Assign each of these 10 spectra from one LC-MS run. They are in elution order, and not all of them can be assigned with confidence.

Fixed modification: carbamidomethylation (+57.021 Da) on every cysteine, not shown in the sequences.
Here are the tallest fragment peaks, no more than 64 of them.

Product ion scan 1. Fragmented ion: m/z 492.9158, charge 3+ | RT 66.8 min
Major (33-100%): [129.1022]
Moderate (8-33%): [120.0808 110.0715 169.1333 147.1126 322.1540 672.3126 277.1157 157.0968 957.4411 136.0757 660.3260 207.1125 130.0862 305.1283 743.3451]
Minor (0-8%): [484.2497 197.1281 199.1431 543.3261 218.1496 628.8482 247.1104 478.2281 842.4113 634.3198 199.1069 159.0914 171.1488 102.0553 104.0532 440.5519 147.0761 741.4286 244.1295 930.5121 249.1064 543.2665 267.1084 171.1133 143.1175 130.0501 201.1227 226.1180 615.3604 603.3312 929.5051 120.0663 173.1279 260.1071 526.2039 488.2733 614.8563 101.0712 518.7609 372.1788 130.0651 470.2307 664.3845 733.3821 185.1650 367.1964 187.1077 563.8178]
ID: GVSFKDVAGMHEAK selected as M+1
Conf.: confident
Mods: none; Share of listed intensity explained: 60%; Cleavages seen: 10 of 13
Explained peaks:
- 102.0553: immonium E
- 104.0532: immonium M
- 110.0715: immonium H
- 120.0808: immonium F
- 129.1022: a2
- 130.0862: y1-NH3
- 143.1175: int(VA-CO)
- 147.1126: y1
- 157.0968: b2
- 171.1133: int(VA)
- 187.1077: int(VS)
- 201.1227: y2-NH3
- 218.1496: y2
- 226.1180: b3-H2O
- 244.1295: b3
- 260.1071: int(AGM)
- 267.1084: int(HE)
- 367.1964: b7++
- 372.1788: y7++
- 440.5519: y12+++
- 478.2281: int(SFKD)
- 484.2497: y4
- 543.2665: y10++
- 634.3198: b6
- 660.3260: y12++
- 672.3126: y6
- 733.3821: b7
- 743.3451: y7
- 842.4113: y8
- 957.4411: y9

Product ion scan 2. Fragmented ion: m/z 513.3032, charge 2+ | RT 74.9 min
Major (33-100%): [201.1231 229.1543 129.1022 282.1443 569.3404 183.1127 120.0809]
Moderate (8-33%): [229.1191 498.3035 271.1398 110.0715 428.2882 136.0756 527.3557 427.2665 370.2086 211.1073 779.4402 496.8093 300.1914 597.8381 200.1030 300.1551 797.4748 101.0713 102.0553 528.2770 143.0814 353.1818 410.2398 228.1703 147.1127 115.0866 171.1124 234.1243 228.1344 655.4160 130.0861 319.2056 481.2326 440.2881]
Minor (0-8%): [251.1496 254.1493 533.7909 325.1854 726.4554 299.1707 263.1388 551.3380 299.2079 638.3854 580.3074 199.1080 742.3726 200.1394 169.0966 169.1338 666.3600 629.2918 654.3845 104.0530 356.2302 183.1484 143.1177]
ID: EVAAQVKAPL
Conf.: confident
Mods: none; Share of listed intensity explained: 58%; Cleavages seen: 7 of 9
Explained peaks:
- 101.0713: immonium Q
- 102.0553: a1
- 115.0866: int(AA-CO)
- 143.0814: int(AA)
- 143.1177: int(VA-CO)
- 169.0966: int(AP)
- 171.1124: int(VA)
- 200.1030: int(AQ)
- 200.1394: int(KA)
- 201.1231: a2
- 211.1073: b2-H2O
- 228.1344: int(QV)
- 228.1703: int(VK)
- 229.1191: b2
- 229.1543: y2
- 271.1398: int(AAQ)
- 282.1443: b3-H2O
- 299.1707: int(AQV)
- 299.2079: int(VKA)
- 300.1551: b3
- 300.1914: y3
- 353.1818: b4-H2O
- 356.2302: int(QVK)
- 370.2086: int(VAAQ)
- 427.2665: int(AQVK)
- 428.2882: y4
- 527.3557: y5
- 580.3074: b6-H2O
- 638.3854: y6-NH3
- 655.4160: y6
- 726.4554: y7
- 779.4402: b8-H2O

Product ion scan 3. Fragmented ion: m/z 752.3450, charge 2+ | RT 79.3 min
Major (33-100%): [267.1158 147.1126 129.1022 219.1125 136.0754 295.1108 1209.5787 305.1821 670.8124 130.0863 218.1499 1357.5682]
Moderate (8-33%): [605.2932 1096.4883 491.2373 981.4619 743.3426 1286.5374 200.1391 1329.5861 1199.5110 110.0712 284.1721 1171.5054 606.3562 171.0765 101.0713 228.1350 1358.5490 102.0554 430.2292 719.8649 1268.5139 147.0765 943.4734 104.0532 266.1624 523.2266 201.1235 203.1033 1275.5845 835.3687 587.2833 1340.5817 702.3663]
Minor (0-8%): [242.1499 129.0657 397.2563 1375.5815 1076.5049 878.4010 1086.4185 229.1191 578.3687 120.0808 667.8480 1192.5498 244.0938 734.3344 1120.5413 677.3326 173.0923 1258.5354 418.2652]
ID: [Carbamyl]-YM[Oxidation]LDCRTSLSAK
Conf.: doubtful
Explained peaks:
- 104.0532: immonium M
- 129.1022: y1-H2O
- 130.0863: y1-NH3
- 136.0754: immonium Y
- 147.1126: y1
- 200.1391: y2-H2O
- 201.1235: y2-NH3
- 218.1499: y2
- 305.1821: y3
- 418.2652: y4
- 606.3562: y6
- 743.3426: prec-H2O++
- 1086.4185: b8
- 1199.5110: b9
- 1286.5374: b10
- 1329.5861: a11
- 1340.5817: b11-NH3
- 1357.5682: b11

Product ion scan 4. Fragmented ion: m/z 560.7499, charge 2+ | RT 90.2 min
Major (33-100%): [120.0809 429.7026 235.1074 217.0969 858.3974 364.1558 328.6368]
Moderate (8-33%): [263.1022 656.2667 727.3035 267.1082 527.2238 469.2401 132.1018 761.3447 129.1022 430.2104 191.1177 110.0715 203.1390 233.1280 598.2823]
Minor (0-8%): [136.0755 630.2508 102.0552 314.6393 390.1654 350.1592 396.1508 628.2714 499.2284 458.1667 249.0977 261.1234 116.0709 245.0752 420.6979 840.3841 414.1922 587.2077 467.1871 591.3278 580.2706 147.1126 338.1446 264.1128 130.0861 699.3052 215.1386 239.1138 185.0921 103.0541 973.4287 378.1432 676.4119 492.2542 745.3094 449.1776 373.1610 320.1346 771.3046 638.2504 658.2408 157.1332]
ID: FDPYEHEAL
Conf.: confident
Mods: none; Share of listed intensity explained: 68%; Cleavages seen: 7 of 8
Explained peaks:
- 102.0552: immonium E
- 110.0715: immonium H
- 120.0809: immonium F
- 132.1018: y1
- 136.0755: immonium Y
- 203.1390: y2
- 233.1280: int(PY-CO)
- 235.1074: a2
- 239.1138: int(EH-CO)
- 249.0977: int(EH-H2O)
- 261.1234: int(PY)
- 263.1022: b2
- 267.1082: int(EH)
- 320.1346: int(HEA-H2O)
- 338.1446: int(HEA)
- 378.1432: int(EHE-H2O)
- 390.1654: int(PYE)
- 396.1508: int(EHE)
- 420.6979: y7-H2O++
- 429.7026: y7++
- 467.1871: int(EHEA)
- 469.2401: y4
- 527.2238: int(PYEH)
- 580.2706: y5-H2O
- 598.2823: y5
- 656.2667: int(PYEHE)
- 727.3035: int(PYEHEA)
- 761.3447: y6
- 771.3046: b6-H2O
- 840.3841: y7-H2O
- 858.3974: y7
- 973.4287: y8

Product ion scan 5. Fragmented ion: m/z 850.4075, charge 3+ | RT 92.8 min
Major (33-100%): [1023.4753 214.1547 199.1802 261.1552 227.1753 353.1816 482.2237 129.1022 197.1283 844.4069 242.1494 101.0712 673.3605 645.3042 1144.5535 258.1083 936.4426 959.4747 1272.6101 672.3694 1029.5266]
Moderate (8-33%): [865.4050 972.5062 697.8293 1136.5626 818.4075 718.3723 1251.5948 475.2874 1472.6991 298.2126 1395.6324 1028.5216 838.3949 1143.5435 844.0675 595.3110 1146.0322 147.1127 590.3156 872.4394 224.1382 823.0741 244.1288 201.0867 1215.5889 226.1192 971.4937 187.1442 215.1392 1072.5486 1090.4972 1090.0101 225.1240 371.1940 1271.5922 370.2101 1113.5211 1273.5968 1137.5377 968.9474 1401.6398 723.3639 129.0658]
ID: QLQELEDKQNADISAM[Oxidation]QDTINK selected as M+1
Conf.: leaning
Close rivals: QLQELEDKQN[Deamidated]ADISAM[Oxidation]QDTINK (doubtful)
Explained peaks for the first candidate:
- 101.0712: a1
- 129.1022: y1-H2O
- 147.1127: y1
- 187.1442: int(TI-CO)
- 197.1283: int(TI-H2O)
- 214.1547: a2
- 215.1392: int(TI)
- 224.1382: b2-H2O
- 225.1240: b2-NH3
- 242.1494: b2
- 244.1288: y2-NH3
- 258.1083: int(QE)
- 261.1552: y2
- 353.1816: b3-NH3
- 370.2101: b3
- 371.1940: int(LQE)
- 475.2874: y4
- 482.2237: b4-NH3
- 590.3156: y5
- 595.3110: b5-NH3
- 697.8293: b12-H2O++
- 718.3723: y6
- 723.3639: b6-H2O
- 838.3949: b7-H2O
- 844.0675: prec-H2O+++
- 844.4069: prec-NH3+++
- 865.4050: y7
- 936.4426: y8
- 959.4747: y9-CH4SO
- 968.9474: y17++
- 1023.4753: y9
- 1090.0101: y19++
- 1136.5626: y10
- 1251.5948: y11
- 1395.6324: b12-NH3

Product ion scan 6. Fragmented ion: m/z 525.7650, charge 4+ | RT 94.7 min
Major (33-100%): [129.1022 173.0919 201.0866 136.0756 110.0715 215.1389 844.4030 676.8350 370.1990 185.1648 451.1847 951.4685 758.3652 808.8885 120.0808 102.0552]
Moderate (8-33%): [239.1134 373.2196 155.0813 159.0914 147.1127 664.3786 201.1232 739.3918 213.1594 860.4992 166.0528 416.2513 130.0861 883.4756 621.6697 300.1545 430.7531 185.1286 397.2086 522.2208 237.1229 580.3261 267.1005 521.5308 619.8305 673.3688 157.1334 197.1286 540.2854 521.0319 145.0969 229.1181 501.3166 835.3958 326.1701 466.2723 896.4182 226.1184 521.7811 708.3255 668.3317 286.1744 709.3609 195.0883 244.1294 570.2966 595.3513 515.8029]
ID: AEVLATYGTDKPDTRFGMK
Conf.: confident
Mods: none; Share of listed intensity explained: 56%; Cleavages seen: 10 of 18
Explained peaks:
- 102.0552: immonium E
- 120.0808: immonium F
- 129.1022: y1-H2O
- 130.0861: y1-NH3
- 136.0756: immonium Y
- 147.1127: y1
- 157.1334: int(LA-CO)
- 173.0919: a2
- 185.1286: int(LA)
- 185.1648: int(VL-CO)
- 201.0866: b2
- 201.1232: int(EV-CO)
- 213.1594: int(VL)
- 229.1181: int(EV)
- 244.1294: int(DK)
- 286.1744: int(LAT)
- 300.1545: b3
- 370.1990: y6++
- 540.2854: y9++
- 676.8350: y12++
- 739.3918: y6
- 758.3652: y13++
- 808.8885: y14++
- 835.3958: y15-H2O++
- 844.4030: y15++
- 951.4685: y8

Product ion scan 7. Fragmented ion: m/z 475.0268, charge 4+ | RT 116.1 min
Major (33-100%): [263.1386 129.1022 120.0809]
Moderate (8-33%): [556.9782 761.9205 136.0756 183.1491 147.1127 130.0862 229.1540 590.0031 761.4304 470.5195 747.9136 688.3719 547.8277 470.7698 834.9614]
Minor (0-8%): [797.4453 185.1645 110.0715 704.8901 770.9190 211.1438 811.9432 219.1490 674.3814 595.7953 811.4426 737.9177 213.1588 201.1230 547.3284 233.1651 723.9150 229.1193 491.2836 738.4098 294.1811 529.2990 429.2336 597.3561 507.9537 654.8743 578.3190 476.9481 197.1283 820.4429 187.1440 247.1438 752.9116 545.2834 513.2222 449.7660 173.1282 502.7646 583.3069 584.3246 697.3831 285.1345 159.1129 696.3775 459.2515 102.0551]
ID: KVFLGRDTYGVRPLFK selected as M+1
Conf.: fairly confident
Mods: none; Share of listed intensity explained: 44%; Cleavages seen: 6 of 15
Explained peaks:
- 120.0809: immonium F
- 129.1022: y1-H2O
- 130.0862: y1-NH3
- 136.0756: immonium Y
- 147.1127: y1
- 211.1438: b2-NH3
- 294.1811: y2
- 470.5195: prec-NH3++++
- 470.7698: prec-NH3++++ isotope
- 507.9537: y13+++
- 556.9782: y14+++
- 590.0031: y15+++
- 688.3719: b12-NH3++
- 696.3775: y12-NH3++
- 704.8901: y12++
- 752.9116: y13-NH3++
- 761.4304: y13++
- 834.9614: y14++

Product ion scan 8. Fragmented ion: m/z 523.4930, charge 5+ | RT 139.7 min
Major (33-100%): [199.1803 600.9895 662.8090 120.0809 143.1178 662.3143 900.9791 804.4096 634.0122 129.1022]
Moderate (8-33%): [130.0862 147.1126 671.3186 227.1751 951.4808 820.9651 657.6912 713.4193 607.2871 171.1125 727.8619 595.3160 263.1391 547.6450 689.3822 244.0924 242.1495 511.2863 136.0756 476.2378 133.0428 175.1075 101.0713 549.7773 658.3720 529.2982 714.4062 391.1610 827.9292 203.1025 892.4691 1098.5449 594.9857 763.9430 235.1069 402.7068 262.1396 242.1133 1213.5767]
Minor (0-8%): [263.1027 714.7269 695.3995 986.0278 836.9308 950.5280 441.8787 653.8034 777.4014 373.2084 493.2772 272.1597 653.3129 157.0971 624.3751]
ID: TTGLVGLAVCNTPHERLRILYTK selected as M+1
Conf.: fairly confident
Mods: only the fixed ones; Share of listed intensity explained: 39%; Cleavages seen: 9 of 22
Explained peaks:
- 129.1022: y1-H2O
- 130.0862: y1-NH3
- 133.0428: immonium C(cam)
- 136.0756: immonium Y
- 147.1126: y1
- 175.1075: a2
- 203.1025: b2
- 242.1133: b3-H2O
- 242.1495: int(GLA)
- 272.1597: int(TGL)
- 373.2084: b4
- 511.2863: b6-H2O
- 529.2982: b6
- 547.6450: y13+++
- 600.9895: y14+++
- 624.3751: b7-H2O
- 634.0122: y15+++
- 657.6912: y16+++
- 713.4193: b8
- 763.9430: y12++
- 820.9651: y13++
- 892.4691: y14-NH3++
- 900.9791: y14++
- 986.0278: y16++

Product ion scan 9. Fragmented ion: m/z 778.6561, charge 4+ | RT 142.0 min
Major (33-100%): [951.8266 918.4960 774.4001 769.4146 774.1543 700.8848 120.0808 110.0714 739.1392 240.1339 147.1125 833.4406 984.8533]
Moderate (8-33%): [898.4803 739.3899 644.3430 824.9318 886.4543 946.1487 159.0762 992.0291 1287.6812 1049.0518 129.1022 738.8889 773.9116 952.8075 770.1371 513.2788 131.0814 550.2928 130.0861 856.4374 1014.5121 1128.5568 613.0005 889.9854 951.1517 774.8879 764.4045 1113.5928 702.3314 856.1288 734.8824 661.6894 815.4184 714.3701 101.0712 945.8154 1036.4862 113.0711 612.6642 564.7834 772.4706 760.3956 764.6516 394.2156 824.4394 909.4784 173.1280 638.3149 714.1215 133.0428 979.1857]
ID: GTVCQRIAQNFGLQHLSSGHFLRENIK selected as M+1
Conf.: confident
Mods: only the fixed ones; Share of listed intensity explained: 79%; Cleavages seen: 16 of 26
Explained peaks:
- 101.0712: immonium Q
- 110.0714: immonium H
- 120.0808: immonium F
- 129.1022: y1-H2O
- 130.0861: y1-NH3
- 131.0814: a2
- 133.0428: immonium C(cam)
- 147.1125: y1
- 159.0762: b2
- 240.1339: b3-H2O
- 513.2788: y13+++
- 564.7834: b10++
- 612.6642: y16+++
- 613.0005: y16+++ isotope
- 638.3149: b11++
- 644.3430: y11++
- 661.6894: y17+++
- 700.8848: y12++
- 702.3314: b6
- 714.1215: y24++++
- 714.3701: b13-H2O++
- 738.8889: y25++++
- 739.1392: y25++++ isotope
- 739.3899: y25++++ 2nd isotope
- 769.4146: y13++
- 772.4706: y6
- 774.1543: prec-NH3++++
- 774.4001: prec-NH3++++ isotope
- 815.4184: b7
- 824.4394: y14-H2O++
- 824.9318: y14-NH3++
- 833.4406: y14++
- 886.4543: b8
- 889.9854: y15++
- 898.4803: y23+++
- 918.4960: y16++
- 951.8266: y24+++
- 984.8533: y25+++
- 992.0291: y17++
- 1014.5121: b9
- 1049.0518: y18++
- 1128.5568: b10
- 1287.6812: y11

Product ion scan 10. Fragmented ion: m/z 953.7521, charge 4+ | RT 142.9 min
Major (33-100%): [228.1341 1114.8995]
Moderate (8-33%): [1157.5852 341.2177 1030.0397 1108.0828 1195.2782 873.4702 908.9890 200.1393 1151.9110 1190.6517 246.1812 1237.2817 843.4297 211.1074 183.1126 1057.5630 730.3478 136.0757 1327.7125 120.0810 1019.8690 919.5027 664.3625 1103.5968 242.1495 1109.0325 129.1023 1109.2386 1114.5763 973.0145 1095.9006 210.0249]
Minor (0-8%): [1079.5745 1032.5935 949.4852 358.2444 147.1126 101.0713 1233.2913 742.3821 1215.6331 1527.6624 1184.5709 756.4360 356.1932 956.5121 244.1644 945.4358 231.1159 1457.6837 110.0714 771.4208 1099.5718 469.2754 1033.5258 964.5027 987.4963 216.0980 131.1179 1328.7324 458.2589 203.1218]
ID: INLQGDIVDRGSTNLGVNQAGFTLHSAIYAARPDVK selected as M+1
Conf.: confident
Mods: none; Share of listed intensity explained: 75%; Cleavages seen: 23 of 35
Explained peaks:
- 101.0713: immonium Q
- 110.0714: immonium H
- 120.0810: immonium F
- 129.1023: y1-H2O
- 136.0757: immonium Y
- 147.1126: y1
- 200.1393: a2
- 211.1074: b2-NH3
- 216.0980: int(TN)
- 228.1341: b2
- 242.1495: int(LQ)
- 246.1812: y2
- 341.2177: b3
- 356.1932: int(NLQ)
- 458.2589: y4
- 469.2754: b4
- 664.3625: y12++
- 742.3821: b14++
- 756.4360: y7
- 771.4208: y14++
- 873.4702: y16++
- 908.9890: y17++
- 919.5027: y8
- 964.5027: y18-NH3++
- 973.0145: y18++
- 1019.8690: y29+++
- 1030.0397: y19++
- 1032.5935: y9
- 1033.5258: b20++
- 1057.5630: y30+++
- 1079.5745: y20++
- 1095.9006: y31+++
- 1099.5718: y21-NH3++
- 1108.0828: y21++
- 1114.8995: y32+++
- 1157.5852: y33+++
- 1190.6517: y11
- 1195.2782: y34+++
- 1233.2913: y35+++
- 1327.7125: y12

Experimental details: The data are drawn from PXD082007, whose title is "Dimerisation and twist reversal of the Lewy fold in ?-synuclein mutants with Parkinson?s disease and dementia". The sample originates from Homo sapiens. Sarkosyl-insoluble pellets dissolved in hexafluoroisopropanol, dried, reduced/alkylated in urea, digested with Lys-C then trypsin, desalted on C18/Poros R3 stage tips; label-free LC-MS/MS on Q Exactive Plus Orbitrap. Experimental condition: material: brain; extract: sarkosyl-insoluble fraction; method: label-free LC-MS/MS, Q Exactive Plus. The sample was digested using trypsin. MS/MS fragmentation: HCD.